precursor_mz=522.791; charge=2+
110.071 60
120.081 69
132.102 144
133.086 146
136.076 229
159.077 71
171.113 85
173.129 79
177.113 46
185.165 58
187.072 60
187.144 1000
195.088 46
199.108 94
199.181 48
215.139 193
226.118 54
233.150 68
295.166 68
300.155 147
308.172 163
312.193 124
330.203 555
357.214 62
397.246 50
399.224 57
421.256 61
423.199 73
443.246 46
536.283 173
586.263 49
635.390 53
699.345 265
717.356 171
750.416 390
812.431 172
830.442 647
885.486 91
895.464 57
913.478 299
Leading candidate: TLLGHLDYI
Confidence: secure, 99%
Bond coverage: 5 of 8 | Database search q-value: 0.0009 | Taxon: Homo sapiens
Peak labels:
110.071 60 immonium H
120.081 69 ?
132.102 144 y1
133.086 146 ?
136.076 229 immonium Y
159.077 71 ?
171.113 85 LG internal
173.129 79 ?
177.113 46 ?
185.165 58 ?
187.072 60 ?
187.144 1000 a2
195.088 46 GH internal
199.108 94 ?
199.181 48 ?
215.139 193 b2
226.118 54 ?
233.150 68 ?
295.166 68 y2
300.155 147 ?
308.172 163 LGH internal
312.193 124 ?
330.203 555 ?
357.214 62 ?
397.246 50 ?
399.224 57 ?
421.256 61 LLGH internal
423.199 73 GHLD internal
443.246 46 ?
536.283 173 ?
586.263 49 ?
635.390 53 b6
699.345 265 y6-18
717.356 171 y6
750.416 390 b7
812.431 172 y7-18
830.442 647 y7
885.486 91 a8
895.464 57 b8-18
913.478 299 b8

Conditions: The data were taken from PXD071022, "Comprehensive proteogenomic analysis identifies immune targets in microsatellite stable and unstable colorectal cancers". Origin (species): Homo sapiens. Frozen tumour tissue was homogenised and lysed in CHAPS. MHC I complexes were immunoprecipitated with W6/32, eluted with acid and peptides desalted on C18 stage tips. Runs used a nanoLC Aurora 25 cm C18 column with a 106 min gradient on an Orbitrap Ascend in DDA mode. The sample: material: primary tumor tissue (large intestine); clinical group: mucinous adenocarcinoma; extract: HLA class I peptides (W6/32 immunoprecipitation). These peptides were analyzed without prior protease digestion. Tandem mass spectra were obtained on Orbitrap Ascend.